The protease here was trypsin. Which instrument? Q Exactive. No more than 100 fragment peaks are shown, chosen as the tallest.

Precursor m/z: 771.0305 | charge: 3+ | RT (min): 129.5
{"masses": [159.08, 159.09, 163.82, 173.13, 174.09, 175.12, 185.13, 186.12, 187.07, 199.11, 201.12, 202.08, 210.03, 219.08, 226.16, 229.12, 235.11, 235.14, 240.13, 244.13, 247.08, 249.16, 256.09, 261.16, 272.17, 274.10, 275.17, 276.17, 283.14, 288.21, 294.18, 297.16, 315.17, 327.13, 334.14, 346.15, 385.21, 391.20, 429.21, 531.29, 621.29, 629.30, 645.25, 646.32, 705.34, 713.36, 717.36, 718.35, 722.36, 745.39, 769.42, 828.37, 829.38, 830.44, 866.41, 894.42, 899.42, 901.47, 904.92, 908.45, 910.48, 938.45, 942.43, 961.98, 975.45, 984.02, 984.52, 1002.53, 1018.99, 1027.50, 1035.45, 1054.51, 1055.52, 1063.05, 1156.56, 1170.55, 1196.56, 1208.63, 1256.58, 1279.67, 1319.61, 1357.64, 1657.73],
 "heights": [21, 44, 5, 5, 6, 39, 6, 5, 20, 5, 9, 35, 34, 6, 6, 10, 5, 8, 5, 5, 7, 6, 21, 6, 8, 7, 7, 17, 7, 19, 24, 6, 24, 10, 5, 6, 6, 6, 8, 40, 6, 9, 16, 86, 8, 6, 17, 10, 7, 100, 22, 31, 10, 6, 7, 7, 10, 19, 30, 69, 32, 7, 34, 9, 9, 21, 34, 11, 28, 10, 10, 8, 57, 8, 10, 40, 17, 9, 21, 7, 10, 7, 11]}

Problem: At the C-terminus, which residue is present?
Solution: That is arginine (R).

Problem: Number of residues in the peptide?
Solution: Its length is 18 residues.

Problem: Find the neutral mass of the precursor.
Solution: 2310.070 Da, found by subtracting 1.00728 from the m/z and multiplying the difference by 3.

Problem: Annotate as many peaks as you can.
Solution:
Imm-W	159.09
int SL-CO	173.13
a2	174.09
y1	175.12
int SL	201.12
b2	202.08
int PK	226.16
int KD	244.13
y2	288.21
b3-H2O	297.16
b3	315.17
b4	429.21
y4	531.29
y5-NH3	629.30
y5	646.32
y6	745.39
int PKDWWD	828.37
y12^2	829.38
y7	908.45
b8-NH3	938.45
y8	1055.52
y9	1170.55
b10	1256.58
y12	1657.73

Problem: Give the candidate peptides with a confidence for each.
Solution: NSLNPKDWWDFYVDNEIR (99%)